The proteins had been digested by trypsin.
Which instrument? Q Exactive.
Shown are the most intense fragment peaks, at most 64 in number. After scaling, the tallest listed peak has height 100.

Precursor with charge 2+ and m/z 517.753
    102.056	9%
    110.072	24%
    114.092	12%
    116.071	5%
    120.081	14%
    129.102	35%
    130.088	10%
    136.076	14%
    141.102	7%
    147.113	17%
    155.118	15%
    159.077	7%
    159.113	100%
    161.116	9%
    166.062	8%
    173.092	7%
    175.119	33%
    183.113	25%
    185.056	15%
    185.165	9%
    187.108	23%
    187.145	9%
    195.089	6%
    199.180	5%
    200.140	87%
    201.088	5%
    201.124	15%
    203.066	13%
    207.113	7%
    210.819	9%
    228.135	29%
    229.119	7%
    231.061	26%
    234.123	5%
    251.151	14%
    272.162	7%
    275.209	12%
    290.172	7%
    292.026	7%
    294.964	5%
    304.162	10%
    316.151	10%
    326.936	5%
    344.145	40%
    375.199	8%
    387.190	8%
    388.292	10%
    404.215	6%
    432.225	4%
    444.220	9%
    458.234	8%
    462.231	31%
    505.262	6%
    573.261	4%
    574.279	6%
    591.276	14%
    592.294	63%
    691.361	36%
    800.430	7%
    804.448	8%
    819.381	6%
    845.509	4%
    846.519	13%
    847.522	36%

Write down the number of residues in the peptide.
The peptide is 9 residues long.

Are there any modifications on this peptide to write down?
Yes, the peptide is modified: methylation on E8.

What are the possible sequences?
DDLVSTNE(me)K
Confidence: good, 90%

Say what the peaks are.
147.113 [y1] | 290.172 [y2] | 404.215 [y3] | 505.262 [y4] | 592.294 [y5] | 691.361 [y6] | 804.448 [y7] | 231.061 [b2] | 344.145 [b3] | 129.102 [y1-18] | 130.088 [y1-17] | 272.162 [y2-18] | 387.190 [y3-17] | 574.279 [y5-18] | 203.066 [a2] | 316.151 [a3]

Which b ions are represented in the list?
b2 and b3.

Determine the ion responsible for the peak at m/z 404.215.
The m/z 404.215 peak is y3, meaning the last 3 residues (NEK), charge 1+.

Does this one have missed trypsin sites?
None were missed.

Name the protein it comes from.
Malate dehydrogenase (mdh, P49814), residues 94 to 102.